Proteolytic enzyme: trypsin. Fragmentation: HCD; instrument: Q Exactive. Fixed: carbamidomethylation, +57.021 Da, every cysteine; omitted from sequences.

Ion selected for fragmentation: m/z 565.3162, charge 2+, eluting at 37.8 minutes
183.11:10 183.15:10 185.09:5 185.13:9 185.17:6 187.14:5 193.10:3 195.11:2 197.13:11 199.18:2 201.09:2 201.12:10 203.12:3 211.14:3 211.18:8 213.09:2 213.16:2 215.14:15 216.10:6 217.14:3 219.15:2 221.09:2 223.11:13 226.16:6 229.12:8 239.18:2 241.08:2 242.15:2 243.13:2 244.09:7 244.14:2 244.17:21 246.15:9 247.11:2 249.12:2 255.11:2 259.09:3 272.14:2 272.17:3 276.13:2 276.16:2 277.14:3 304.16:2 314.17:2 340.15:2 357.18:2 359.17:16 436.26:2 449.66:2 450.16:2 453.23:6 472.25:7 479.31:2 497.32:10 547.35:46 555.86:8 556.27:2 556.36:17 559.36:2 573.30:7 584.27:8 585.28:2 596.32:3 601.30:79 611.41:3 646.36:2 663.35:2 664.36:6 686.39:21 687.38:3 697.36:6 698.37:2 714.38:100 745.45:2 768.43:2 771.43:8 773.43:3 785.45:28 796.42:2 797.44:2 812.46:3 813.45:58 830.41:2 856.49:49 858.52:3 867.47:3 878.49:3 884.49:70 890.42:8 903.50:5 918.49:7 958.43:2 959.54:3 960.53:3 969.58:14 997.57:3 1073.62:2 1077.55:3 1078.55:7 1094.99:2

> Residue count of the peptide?
Residue count: 10.

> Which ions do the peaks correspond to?
m/z 246.15: y2
m/z 244.14: b2
m/z 359.17: b3
m/z 472.25: b4
m/z 601.30: b5
m/z 714.38: b6
m/z 813.45: b7
m/z 884.49: b8
m/z 997.57: b9
m/z 229.12: y2-NH3
m/z 584.27: b5-NH3
m/z 697.36: b6-NH3
m/z 796.42: b7-NH3
m/z 867.47: b8-NH3
m/z 573.30: a5
m/z 686.39: a6
m/z 785.45: a7
m/z 856.49: a8
m/z 969.58: a9
m/z 185.13: int(AI)
m/z 185.17: int(IV-CO)
m/z 213.16: int(IV)
m/z 215.14: int(IE-CO)
m/z 243.13: int(IE)

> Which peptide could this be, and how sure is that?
{"RSDIEIVAIN": 0.99}

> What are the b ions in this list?
b2, b3, b4, b5, b6, b7, b8 and b9.

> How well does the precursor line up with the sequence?
Referenced to the computed m/z of 565.3142, the error is +3.5 ppm.

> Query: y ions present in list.
y2.

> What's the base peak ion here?
The peak at m/z 714.38 comes from b6, that is, the first 6 residues (RSDIEI), charge 1+.